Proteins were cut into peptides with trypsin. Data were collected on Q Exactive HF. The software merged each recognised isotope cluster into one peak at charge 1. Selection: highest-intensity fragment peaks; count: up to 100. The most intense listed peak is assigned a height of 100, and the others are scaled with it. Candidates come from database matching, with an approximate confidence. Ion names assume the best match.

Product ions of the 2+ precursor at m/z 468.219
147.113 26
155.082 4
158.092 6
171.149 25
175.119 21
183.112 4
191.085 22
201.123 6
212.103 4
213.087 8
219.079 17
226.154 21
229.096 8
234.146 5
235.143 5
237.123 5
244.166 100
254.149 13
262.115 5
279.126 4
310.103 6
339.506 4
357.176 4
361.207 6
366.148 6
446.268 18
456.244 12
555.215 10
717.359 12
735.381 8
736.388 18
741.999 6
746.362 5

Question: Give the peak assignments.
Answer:
  147.113 y1
  244.166 y2
  456.244 y4
  717.359 y6
  219.079 b2
  366.148 b3
  226.154 y2-18
  155.082 b2-64
  191.085 a2
  212.103 internal NP
  213.087 internal PD

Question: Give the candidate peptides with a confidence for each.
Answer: M[Oxidation]AFNPDPK
Estimated confidence: near certain, 99%

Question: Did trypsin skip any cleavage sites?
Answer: There are none.

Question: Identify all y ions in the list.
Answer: y1, y2, y4 and y6.